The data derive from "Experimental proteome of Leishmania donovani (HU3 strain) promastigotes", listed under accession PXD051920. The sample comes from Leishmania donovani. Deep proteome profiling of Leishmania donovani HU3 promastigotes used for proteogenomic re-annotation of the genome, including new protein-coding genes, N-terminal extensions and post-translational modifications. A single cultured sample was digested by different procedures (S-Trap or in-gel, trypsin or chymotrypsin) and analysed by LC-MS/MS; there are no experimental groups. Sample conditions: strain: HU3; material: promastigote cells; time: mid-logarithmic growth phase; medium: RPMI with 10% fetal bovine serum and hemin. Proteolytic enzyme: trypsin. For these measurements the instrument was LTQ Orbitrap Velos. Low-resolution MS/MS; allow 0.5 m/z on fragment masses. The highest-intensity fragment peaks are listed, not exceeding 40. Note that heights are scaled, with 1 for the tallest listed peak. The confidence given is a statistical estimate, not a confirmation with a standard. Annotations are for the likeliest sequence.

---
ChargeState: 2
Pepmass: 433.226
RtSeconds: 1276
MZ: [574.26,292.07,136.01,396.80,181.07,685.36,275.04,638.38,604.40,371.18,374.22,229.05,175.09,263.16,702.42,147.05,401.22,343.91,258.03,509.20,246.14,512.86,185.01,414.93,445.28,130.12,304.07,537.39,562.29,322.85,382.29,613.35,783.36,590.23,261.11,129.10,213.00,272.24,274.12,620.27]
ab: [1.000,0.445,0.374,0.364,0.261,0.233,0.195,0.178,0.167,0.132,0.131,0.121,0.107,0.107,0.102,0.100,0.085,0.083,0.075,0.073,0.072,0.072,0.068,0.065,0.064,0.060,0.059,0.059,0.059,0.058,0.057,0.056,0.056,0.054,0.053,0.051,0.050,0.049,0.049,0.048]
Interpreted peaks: {"y_1+ +K": 147.05, "y_2+ +V": 246.14, "y_3+ +Q": 374.22, "y_4+ +A": 445.28, "y_5+ +E": 574.26, "y_6+ +Q": 702.42, "b_2+ +YQ": 292.07, "b_5+ +EAQ": 620.27, "y_1-H2O+": 129.10, "y_1-NH3+": 130.12, "y_2-NH3+": 229.05, "y_6-NH3+": 685.36, "b_2-H2O+": 274.12, "b_2-NH3+": 275.04}
Putative IDs: {"YQEAQVK": "99%"}
Mods: none
Elemental formula: C38H60N10O13
Backbone bonds with an ion: 6 of 6
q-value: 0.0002
Taxon: Leishmania donovani
Observed mass: 864.437 Da